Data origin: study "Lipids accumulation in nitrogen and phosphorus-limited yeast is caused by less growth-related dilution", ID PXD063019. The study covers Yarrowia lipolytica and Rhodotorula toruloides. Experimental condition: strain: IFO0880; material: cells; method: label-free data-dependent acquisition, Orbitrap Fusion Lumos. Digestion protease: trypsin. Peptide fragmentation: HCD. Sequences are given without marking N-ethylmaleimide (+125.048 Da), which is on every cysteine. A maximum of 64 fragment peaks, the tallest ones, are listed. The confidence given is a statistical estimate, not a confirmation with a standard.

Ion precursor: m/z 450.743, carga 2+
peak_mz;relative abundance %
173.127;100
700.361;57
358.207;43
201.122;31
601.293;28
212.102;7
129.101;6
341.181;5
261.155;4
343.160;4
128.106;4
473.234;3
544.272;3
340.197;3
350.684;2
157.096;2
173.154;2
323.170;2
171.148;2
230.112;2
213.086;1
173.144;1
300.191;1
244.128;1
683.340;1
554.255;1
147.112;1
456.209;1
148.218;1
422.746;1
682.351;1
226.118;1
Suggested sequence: TVVGADPNK (99%)
Mods: none | Chemical formula: C38H65N11O14 | Theoretical neutral mass: 899.4712 Da | Matched intensity: 95% | Bonds covered: 7 of 8 | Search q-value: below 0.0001
Explained peaks:
m/z 147.112: y1 +K
m/z 261.155: y2 +N
m/z 358.207: y3 +P
m/z 473.234: y4 +D
m/z 544.272: y5 +A
m/z 601.293: y6 +G
m/z 700.361: y7 +V
m/z 350.684: y7 2+
m/z 201.122: b2 +TV
m/z 300.191: b3 +V
m/z 129.101: y1-H2O
m/z 244.128: y2-NH3
m/z 340.197: y3-H2O
m/z 341.181: y3-NH3
m/z 456.209: y4-NH3
m/z 682.351: y7-H2O
m/z 683.340: y7-NH3
m/z 173.127: a2
m/z 157.096: internal VG
m/z 212.102: internal PN
m/z 213.086: internal DP
m/z 343.160: internal VGAD